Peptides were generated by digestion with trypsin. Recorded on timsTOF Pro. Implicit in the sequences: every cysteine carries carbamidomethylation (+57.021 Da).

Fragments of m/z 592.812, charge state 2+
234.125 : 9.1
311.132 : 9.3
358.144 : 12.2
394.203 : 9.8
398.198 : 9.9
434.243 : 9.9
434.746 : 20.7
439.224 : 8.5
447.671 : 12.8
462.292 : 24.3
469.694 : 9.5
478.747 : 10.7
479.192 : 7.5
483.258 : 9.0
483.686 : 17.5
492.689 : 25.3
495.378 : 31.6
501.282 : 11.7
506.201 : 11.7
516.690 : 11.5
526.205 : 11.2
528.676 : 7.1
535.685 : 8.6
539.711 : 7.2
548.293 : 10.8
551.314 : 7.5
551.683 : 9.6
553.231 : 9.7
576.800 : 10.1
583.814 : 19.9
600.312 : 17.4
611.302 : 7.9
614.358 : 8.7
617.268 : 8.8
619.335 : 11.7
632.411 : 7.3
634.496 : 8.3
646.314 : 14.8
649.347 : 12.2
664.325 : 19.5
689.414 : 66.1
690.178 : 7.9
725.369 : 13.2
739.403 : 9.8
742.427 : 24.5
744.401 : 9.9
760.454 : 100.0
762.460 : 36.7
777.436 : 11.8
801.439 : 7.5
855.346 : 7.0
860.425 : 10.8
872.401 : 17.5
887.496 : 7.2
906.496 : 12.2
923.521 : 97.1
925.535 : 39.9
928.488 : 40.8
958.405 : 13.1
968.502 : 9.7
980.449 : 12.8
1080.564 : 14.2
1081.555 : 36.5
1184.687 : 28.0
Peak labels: 462.29 y4; 689.41 y7; 760.45 y8; 923.52 y9; 553.23 b5; 906.50 y9-NH3; 479.19 b4-NH3; 234.13 a2; 583.81 precursor-H2O 2+
Putative peptide: NFYAGGLTTIK
ID confidence: high
Molecular formula: C55H85N13O16
Cleavages seen: 5 of 10
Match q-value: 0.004
Measured neutral mass: 1183.609 Da
Stretches of unproven order: N1-F2, G6-L7, T8-K11